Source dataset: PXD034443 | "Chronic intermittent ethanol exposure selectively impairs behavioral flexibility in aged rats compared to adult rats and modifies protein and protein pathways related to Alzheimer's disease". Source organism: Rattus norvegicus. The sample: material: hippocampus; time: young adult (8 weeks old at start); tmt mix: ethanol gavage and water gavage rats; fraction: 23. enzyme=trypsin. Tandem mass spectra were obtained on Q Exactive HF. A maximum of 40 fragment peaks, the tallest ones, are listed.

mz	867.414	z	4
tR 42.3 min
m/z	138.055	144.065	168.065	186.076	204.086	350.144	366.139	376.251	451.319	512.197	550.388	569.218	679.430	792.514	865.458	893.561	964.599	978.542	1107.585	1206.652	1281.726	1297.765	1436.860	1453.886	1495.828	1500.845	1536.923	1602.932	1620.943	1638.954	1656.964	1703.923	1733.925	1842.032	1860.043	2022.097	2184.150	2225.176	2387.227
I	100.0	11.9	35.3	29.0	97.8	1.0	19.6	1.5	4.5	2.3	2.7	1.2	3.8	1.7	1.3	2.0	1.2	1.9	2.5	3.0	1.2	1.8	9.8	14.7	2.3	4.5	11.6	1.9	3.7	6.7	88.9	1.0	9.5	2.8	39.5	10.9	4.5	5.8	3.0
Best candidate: [TMTpro]-AN[Glycan:HexNAc6Hex4Fuc1]ATIEVK[TMTpro]
Certainty: probable
Chemical formula: C130[13C]14H242N18[15N]4O73
Backbone bonds with an ion: 7 of 7
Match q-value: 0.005
Source protein: Neuroplastin (Nptn, P97546)
Taxon: Rattus norvegicus
Measured neutral mass: 3465.627 Da
Residues whose order the peaks leave open: none
Annotation: 138.055 oxonium HexNAc fragment | 144.065 oxonium HexNAc fragment | 168.065 oxonium HexNAc-2H2O | 186.076 oxonium HexNAc-H2O | 204.086 oxonium HexNAc | 366.139 oxonium HexHexNAc | 376.251 b1 | 451.319 y1 | 512.197 oxonium HexHexNAcFuc | 550.388 y2 | 679.430 y3 | 792.514 y4 | 893.561 y5 | 964.599 y6 | 1453.886 Y0 | 1656.964 Y1 | 1860.043 Y2 | 2022.097 Y3 | 2184.150 Y4